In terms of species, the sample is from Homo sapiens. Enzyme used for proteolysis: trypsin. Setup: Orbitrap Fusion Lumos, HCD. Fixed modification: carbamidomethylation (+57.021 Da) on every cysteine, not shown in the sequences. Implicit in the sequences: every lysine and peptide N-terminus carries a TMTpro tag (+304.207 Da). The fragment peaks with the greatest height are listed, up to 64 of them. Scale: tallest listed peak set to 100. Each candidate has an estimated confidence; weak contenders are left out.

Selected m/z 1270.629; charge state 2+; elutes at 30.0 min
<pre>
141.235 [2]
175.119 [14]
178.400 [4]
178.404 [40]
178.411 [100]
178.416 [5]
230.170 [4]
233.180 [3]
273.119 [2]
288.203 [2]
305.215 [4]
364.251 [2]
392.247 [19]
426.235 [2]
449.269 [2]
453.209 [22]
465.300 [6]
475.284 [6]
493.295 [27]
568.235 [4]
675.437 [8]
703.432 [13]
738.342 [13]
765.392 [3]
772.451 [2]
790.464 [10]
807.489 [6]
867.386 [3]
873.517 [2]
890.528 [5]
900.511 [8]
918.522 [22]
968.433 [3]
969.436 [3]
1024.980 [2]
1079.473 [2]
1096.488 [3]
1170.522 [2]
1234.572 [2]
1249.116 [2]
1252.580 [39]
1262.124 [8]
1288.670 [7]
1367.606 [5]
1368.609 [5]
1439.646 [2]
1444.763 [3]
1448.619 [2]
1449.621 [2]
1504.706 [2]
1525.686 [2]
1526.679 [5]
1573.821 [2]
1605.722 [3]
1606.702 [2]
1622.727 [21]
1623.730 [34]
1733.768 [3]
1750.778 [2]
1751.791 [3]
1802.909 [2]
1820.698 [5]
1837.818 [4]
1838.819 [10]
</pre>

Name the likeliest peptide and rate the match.
STPLSQPSAN(+0.98)GVQTEGLDYDR (confidence 0.99)

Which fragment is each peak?
175.119 [y1+]; 273.119 [y2-NH3+]; 305.215 [cleaved tag]; 364.251 [a1+]; 392.247 [b1+]; 426.235 [internal PLSQ]; 453.209 [y3+]; 465.300 [a2+]; 475.284 [b2-H2O+]; 493.295 [b2+]; 568.235 [y4+]; 675.437 [a4+]; 703.432 [b4+]; 738.342 [y6+]; 772.451 [b5-H2O+]; 790.464 [b5+]; 867.386 [y7+]; 890.528 [a6+]; 900.511 [b6-H2O+]; 918.522 [b6+]; 968.433 [y8+]; 969.436 [y8+ M+1]; 1079.473 [y9-NH3+]; 1096.488 [y9+]; 1234.572 [y11-H2O+]; 1252.580 [y11+]; 1288.670 [b10+]; 1367.606 [y12+]; 1368.609 [y12+ M+1]; 1444.763 [b12+]; 1525.686 [y14+]; 1622.727 [y15+]; 1623.730 [y15+ M+1]; 1733.768 [y16-NH3+]; 1750.778 [y16+]; 1751.791 [y16+ M+1]; 1802.909 [b15+]; 1837.818 [y17+]

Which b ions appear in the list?
b1, b2, b4, b5, b6, b10, b12 and b15.

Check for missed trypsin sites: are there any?
No missed cleavages.

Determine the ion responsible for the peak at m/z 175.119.
m/z 175.119 is labelled y1+, which refers to the last residue (R), charge 1+.